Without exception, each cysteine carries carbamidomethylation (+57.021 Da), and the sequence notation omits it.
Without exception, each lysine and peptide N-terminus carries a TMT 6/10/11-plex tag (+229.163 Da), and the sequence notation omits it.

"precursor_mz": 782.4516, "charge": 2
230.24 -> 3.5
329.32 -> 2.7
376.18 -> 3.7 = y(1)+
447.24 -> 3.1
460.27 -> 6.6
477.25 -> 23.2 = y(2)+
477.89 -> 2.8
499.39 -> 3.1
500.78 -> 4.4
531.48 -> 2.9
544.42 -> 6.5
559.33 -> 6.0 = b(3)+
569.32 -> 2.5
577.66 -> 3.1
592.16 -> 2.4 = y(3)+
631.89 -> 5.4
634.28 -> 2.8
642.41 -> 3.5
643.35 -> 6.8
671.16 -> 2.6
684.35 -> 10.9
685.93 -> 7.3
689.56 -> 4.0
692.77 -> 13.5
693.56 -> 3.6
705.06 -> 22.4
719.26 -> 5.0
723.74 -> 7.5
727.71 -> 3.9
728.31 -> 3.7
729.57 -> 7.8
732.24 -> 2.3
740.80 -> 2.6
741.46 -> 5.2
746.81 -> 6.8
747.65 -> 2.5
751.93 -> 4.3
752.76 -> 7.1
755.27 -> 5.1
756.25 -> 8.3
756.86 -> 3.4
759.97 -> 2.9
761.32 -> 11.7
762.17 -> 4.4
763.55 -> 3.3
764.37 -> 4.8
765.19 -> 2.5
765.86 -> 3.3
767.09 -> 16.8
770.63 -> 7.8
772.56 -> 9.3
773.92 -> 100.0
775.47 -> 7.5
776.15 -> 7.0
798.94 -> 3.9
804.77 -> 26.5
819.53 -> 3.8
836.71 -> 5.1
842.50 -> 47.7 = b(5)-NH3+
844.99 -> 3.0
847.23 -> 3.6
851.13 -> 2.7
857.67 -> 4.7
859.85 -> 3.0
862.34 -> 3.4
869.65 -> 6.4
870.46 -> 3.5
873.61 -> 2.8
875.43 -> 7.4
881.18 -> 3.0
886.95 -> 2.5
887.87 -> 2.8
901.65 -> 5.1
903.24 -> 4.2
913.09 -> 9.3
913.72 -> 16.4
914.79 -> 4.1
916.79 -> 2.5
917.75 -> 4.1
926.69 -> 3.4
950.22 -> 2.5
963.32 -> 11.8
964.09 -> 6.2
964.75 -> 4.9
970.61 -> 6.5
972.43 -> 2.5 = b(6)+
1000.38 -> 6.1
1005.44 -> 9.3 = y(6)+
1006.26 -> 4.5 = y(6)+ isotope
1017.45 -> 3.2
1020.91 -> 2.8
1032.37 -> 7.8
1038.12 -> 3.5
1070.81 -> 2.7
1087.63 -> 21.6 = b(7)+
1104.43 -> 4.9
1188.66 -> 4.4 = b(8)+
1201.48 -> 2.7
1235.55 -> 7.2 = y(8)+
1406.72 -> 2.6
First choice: VMVWNLDTK [0.99]
Chemical formula: C66[13C]8H120N14[15N]2O18S | Matched intensity: 18% | Bond coverage: 5 of 8 | From protein: Coronin-2A (Coro2a, Q8C0P5) | Protein's organism: Mus musculus

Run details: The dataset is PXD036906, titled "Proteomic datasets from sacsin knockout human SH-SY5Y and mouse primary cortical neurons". The sample originates from Mus musculus. The digesting enzyme was trypsin. Method used for fragmentation: CID. Expect fragment mass errors of up to 0.5 m/z.